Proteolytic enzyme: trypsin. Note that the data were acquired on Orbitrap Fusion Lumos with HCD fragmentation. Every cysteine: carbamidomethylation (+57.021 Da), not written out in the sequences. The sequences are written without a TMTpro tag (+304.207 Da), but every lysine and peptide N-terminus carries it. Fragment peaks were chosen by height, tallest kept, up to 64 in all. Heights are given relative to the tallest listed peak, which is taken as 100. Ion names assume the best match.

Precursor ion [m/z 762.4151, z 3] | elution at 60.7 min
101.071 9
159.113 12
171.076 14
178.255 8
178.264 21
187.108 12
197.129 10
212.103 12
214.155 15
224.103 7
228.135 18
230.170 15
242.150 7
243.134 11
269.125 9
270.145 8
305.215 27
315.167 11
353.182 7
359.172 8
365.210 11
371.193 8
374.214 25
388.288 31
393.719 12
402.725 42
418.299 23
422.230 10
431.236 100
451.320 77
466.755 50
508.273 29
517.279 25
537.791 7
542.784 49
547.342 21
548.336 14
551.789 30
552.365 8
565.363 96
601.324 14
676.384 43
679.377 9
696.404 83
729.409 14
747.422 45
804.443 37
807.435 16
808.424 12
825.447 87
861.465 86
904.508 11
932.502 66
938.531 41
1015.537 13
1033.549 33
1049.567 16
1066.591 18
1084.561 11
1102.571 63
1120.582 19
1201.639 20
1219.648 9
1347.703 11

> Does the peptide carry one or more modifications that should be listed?
No.

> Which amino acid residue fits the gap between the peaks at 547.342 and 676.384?
The residue matching the gap of 129.042 is glutamate (E), residue mass 129.043.

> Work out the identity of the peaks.
101.07 imm(Q) | 159.11 SV-CO internal | 187.11 SV internal | 214.16 QI-CO internal | 228.14 VQ internal | 242.15 QI internal | 243.13 IE internal | 305.22 tag ion | 315.17 SVQ internal | 353.18 QIE-H2O internal | 371.19 QIE internal | 418.30 b1 | 451.32 y1 | 547.34 b2 | 548.34 y2-NH3 | 565.36 y2 | 676.38 b3 | 679.38 y3-NH3 | 696.40 y3 | 729.41 b4-H2O | 747.42 b4 | 804.44 b5 | 807.44 y4-H2O | 808.42 y4-NH3 | 825.45 y4 | 861.47 b6 | 904.51 a7 | 932.50 b7 | 938.53 y5 | 1015.54 b8-H2O | 1033.55 b8 | 1049.57 y6-NH3 | 1066.59 y6 | 1102.57 b9-H2O | 1120.58 b9 | 1201.64 b10-H2O | 1219.65 b10 | 1347.70 b11

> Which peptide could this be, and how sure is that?
LEEAGGATSVQIEMNK - 0.99

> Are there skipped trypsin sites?
There are none.

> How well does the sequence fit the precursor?
The computed m/z is 762.4149; the error is therefore +0.2 ppm.

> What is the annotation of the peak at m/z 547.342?
The ion b2 accounts for m/z 547.342: the first 2 residues (LE), charge 1+.

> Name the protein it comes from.
Myosin-6 (Myh6, Q02566), residues 1152 to 1167 (shared; other genes: 1).